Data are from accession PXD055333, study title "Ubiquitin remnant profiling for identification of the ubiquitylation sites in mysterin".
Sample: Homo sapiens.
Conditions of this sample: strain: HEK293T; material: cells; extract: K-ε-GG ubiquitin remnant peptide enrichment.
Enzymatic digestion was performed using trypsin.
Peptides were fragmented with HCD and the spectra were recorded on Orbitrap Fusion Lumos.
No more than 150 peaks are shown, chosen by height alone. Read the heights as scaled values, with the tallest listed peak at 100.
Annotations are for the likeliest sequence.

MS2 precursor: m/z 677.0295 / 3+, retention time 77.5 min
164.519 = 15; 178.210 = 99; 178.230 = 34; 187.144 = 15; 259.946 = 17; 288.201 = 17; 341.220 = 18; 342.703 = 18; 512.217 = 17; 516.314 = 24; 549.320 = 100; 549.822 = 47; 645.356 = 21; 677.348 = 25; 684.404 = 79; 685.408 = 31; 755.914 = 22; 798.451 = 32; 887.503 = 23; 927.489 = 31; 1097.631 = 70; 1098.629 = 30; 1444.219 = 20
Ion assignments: 288.201 y2, 516.314 y4, 684.404 y6, 342.703 y6^2, 798.451 y7, 927.489 y8, 755.914 y12^2, 685.408 y6+i
Peptide call: LGSFNLEK(+114.04)VENPAEVIR, probability 90%
Chemical formula: C89H145N25O29 | Calculated monoisotopic mass: 2028.0640 Da | Backbone bonds with an ion: 6 of 16 | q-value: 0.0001 | Protein: DNA repair protein XRCC4 (XRCC4, Q13426) | Residues: 108-124 | Organism: Homo sapiens | Residues the ladder does not order: L1-N5, L6-V9, P12-A13, E14-V15, I16-R17